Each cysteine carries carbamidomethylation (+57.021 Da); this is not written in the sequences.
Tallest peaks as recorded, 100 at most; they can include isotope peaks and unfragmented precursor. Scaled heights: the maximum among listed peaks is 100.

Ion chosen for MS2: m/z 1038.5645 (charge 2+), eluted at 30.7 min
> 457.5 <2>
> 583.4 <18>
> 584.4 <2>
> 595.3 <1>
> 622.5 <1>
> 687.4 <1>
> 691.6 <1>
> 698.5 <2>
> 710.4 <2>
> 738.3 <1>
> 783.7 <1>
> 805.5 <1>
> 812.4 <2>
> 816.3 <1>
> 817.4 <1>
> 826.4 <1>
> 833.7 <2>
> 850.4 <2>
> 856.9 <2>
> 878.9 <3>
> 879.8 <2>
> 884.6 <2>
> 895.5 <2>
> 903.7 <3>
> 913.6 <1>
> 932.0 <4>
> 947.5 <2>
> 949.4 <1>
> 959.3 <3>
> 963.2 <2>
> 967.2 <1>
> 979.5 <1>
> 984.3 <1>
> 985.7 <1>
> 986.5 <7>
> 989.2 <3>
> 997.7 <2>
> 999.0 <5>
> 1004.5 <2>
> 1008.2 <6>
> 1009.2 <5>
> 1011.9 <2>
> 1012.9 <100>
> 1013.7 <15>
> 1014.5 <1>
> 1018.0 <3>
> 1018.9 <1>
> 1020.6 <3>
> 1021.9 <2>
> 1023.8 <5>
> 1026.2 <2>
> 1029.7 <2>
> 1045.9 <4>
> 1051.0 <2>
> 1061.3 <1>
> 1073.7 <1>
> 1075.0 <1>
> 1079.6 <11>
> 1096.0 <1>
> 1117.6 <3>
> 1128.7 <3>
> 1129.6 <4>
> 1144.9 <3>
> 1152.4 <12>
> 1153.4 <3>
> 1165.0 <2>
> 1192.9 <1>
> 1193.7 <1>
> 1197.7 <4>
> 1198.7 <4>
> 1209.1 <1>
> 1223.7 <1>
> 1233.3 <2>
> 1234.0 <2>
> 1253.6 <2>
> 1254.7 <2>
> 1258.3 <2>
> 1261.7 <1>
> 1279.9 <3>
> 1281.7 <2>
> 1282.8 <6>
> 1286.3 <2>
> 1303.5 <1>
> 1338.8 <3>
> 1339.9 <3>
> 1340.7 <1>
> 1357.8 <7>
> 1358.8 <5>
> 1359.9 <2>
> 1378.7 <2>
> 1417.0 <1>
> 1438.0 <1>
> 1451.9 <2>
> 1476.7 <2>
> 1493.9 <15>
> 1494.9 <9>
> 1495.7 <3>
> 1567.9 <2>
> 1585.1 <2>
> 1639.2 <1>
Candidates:
  ITHSADLGHFLSVDPVVIR	99%
Modified residues: none | Molecular formula: C94H150N26O27 | Error: -0.9 ppm | Intensity explained: 20% | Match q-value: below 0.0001 | Residues the ladder does not order: I1-D6, G8-H9, L11-S12, P15-R19
Annotated peaks:
y5	583.4
b14	1493.9
b10	1079.6
b14 iso1	1494.9
y10	1144.9
y12 iso1	1339.9
y12	1338.8
b12	1279.9
y13	1451.9
y5 iso1	584.4
y9	997.7
y6	698.5
parent-H2O^2+	1029.7

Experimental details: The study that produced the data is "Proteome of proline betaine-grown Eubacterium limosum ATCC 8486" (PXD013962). Sample origin: Eubacterium limosum. Sample conditions: strain: ATCC 8486; material: cells; medium: defined medium with 50 mM proline betaine; treatment: growth substrate proline betaine. Protein cleavage by trypsin. Data were collected on Orbitrap Fusion. Fragment m/z values are accurate only to about 0.5.